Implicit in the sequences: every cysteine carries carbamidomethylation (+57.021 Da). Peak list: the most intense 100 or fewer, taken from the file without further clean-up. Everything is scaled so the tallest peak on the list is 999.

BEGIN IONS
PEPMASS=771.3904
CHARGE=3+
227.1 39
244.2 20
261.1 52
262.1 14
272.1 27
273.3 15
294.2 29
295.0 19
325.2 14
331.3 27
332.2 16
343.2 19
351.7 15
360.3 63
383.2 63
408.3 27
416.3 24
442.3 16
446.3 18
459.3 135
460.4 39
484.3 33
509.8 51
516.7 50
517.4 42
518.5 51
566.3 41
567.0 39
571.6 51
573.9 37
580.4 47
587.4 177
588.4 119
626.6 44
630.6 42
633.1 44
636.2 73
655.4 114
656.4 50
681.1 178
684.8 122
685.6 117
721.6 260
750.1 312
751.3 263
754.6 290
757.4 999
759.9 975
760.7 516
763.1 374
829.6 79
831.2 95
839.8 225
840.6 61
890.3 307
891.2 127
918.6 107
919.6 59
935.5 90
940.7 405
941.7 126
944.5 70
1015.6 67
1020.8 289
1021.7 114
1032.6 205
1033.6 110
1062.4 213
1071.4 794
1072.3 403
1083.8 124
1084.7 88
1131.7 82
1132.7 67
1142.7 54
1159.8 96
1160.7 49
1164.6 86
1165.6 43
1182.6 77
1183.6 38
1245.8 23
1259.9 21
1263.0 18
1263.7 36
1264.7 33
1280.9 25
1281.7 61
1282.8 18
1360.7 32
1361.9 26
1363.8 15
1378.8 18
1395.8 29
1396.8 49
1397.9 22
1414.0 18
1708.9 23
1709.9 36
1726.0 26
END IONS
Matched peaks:
331.3 y(3)
459.3 y(5)
587.4 y(6)
294.2 y(6) 2+
918.6 y(9)
1032.6 y(10)
516.7 y(10) 2+
1131.7 y(11)
566.3 y(11) 2+
1259.9 y(12)
630.6 y(12) 2+
1360.7 y(13)
681.1 y(13) 2+
754.6 y(14) 2+
839.8 y(16) 2+
890.3 y(17) 2+
940.7 y(18) 2+
1020.8 y(19) 2+
1071.4 y(20) 2+
1726.0 b(15)
1083.8 b(20) 2+
935.5 b(8)-NH3
1164.6 b(10)-NH3
1062.4 y(20)-H2O 2+ or y(20)-NH3 2+
460.4 y(5) M+1
919.6 y(9) M+1
1033.6 y(10) M+1
1132.7 y(11) M+1
1165.6 b(10)-NH3 M+1
1361.9 y(13) M+1
Interpretation: [Carbamyl]-KTCTTVAFTQVNSEDKGALAK
Posterior probability: 75%
Other possibilities: K[Carbamyl]TCTTVAFTQVNSEDKGALAK, probability 15%
Precursor neutral mass: 2311.149 Da

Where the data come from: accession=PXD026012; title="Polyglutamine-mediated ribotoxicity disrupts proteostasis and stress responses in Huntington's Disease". The study's record names Homo sapiens and Mus musculus. Conditions of this sample: method: CID, ion trap MS/MS peak list (MaxQuant). Peptides were generated by digestion with trypsin. Fragment m/z values are accurate only to about 0.5.